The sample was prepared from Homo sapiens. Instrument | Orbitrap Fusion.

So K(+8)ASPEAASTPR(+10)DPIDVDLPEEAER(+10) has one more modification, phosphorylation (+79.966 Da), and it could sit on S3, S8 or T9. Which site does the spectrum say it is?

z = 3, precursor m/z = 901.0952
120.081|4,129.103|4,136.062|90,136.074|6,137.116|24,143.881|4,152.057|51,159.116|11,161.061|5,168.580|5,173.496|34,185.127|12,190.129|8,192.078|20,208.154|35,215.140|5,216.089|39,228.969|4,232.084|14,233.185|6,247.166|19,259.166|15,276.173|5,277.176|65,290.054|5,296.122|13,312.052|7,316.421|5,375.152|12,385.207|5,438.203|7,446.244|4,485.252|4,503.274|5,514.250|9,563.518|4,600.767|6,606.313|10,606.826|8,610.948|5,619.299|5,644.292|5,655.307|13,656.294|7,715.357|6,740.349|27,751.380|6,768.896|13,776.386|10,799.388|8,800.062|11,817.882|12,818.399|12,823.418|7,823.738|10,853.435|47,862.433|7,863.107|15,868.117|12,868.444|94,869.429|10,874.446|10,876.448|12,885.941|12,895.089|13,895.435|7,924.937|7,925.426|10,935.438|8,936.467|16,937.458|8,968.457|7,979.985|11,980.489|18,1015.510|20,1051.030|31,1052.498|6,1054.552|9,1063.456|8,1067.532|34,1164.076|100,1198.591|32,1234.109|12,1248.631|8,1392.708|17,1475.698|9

Answer: S3 (K(+8)AS(ph)PEAASTPR(+10)DPIDVDLPEEAER(+10)). It is S3, and not S8, that fits y18++ at 1015.510, y19++ at 1051.030 and y21++ at 1164.076. y18++ at 1015.510, y19++ at 1051.030 and y21++ at 1164.076 can be explained by S3 but not by T9.

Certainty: 99%
Explained peaks:
185.127 y1
385.207 y3
514.250 y4
740.349 y6
853.435 y7
968.457 y8
1067.532 y9
1392.708 y12
885.941 y15++
936.467 y16++
979.985 y17++
1015.510 y18++
1051.030 y19++
1164.076 y21++
776.386 y21+++
208.154 b2
375.152 b3
655.307 b12++
817.882 b15++
924.937 b17++
1198.591 y22-H3PO4++
1234.109 y23-H3PO4++
277.176 b3-H3PO4
503.274 b5-H3PO4
606.313 b12-H3PO4++
751.380 b14-H2O++
768.896 b15-H3PO4++
868.444 precursor-H3PO4+++
895.089 precursor-H2O+++
895.435 precursor-NH3+++
925.426 b17++ isotope
980.489 y17++ isotope